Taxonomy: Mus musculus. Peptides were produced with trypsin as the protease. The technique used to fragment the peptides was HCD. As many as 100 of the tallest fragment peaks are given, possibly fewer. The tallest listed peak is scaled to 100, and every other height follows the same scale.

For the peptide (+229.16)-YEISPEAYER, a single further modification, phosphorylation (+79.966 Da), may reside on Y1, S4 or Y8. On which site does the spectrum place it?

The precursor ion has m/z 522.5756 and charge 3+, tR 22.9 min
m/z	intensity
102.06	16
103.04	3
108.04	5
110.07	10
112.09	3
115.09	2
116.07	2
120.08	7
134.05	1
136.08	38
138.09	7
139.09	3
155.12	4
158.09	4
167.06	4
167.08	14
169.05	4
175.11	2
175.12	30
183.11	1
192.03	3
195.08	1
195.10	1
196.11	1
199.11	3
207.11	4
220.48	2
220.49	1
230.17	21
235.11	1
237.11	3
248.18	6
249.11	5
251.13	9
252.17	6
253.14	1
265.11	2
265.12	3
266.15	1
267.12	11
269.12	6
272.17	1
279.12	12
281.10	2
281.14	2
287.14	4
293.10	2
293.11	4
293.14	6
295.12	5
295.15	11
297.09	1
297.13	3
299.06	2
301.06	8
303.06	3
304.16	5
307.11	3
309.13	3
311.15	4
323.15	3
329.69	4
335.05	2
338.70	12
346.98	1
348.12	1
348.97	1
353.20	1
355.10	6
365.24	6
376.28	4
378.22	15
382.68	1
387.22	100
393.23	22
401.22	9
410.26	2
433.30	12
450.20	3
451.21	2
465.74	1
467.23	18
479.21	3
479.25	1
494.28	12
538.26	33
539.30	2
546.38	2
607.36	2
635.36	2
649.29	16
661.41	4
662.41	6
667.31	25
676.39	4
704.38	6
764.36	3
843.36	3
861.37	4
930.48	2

The observation of b1 at 393.23 and b3 at 635.36 is consistent with S4 and inconsistent with Y1. Compatible with y3 at 467.23, y4 at 538.26 and y5 at 667.31: S4. Not compatible: Y8. The modification is placed on S4, which gives (+229.16)-YEIS(+79.97)PEAYER.

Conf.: very strong, 99%
Peak assignments: 102.06 (imm. E), 112.09 (imm. R-NH3), 136.08 (imm. Y), 158.09 (y1-NH3), 175.12 (y1), 230.17 (whole tag), 287.14 (y2-NH3), 304.16 (y2), 365.24 (a1), 382.68 (y6^2), 393.23 (b1), 450.20 (y3-NH3), 467.23 (y3), 494.28 (a2), 538.26 (y4), 607.36 (a3), 635.36 (b3), 649.29 (y5-H2O), 667.31 (y5), 704.38 (b4-H3PO4), 764.36 (y6), 930.48 (b6-H3PO4)